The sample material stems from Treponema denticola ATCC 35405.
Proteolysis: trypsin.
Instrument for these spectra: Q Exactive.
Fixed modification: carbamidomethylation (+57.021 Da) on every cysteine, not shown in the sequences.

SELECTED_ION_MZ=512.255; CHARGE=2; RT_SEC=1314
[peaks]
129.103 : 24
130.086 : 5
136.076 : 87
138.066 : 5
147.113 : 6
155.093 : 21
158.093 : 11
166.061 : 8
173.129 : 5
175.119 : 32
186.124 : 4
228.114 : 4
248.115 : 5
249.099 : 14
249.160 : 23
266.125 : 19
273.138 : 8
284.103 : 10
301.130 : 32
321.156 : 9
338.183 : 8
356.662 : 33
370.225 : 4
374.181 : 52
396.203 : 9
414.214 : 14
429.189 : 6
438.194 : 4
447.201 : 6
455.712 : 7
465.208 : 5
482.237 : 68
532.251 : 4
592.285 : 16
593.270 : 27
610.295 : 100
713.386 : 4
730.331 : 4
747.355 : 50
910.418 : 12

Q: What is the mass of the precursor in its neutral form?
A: 1022.495 Da. Working: subtract the proton mass 1.00728 from the m/z, then multiply by 2.

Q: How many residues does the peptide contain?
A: Its length is 8 residues.

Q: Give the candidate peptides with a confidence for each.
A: {"IYHQGSYR": 0.99}

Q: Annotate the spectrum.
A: y1 +R = 175.119; y2 +Y = 338.183; y4 +GS = 482.237; y5 +Q = 610.295; y6 +H = 747.355; y6^2+ = 374.181; y7 +Y = 910.418; y7^2+ = 455.712; b3 +IYH = 414.214; y1-NH3 = 158.093; y2-NH3 = 321.156; y4-NH3 = 465.208; y5-H2O = 592.285; y5-NH3 = 593.270; y6-NH3 = 730.331; y7-NH3^2+ = 447.201; b3-H2O = 396.203; a2 = 249.160; int. HQ = 266.125; int. YH = 301.130; int. YHQ = 429.189; immonium Y = 136.076

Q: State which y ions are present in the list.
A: y1, y2, y4, y5, y6 and y7.

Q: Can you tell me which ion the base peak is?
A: The signal at m/z 610.295 corresponds to y5, namely the last 5 residues (QGSYR), charge 1+.

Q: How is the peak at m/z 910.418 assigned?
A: m/z 910.418 represents y7, namely the last 7 residues (YHQGSYR), charge 1+.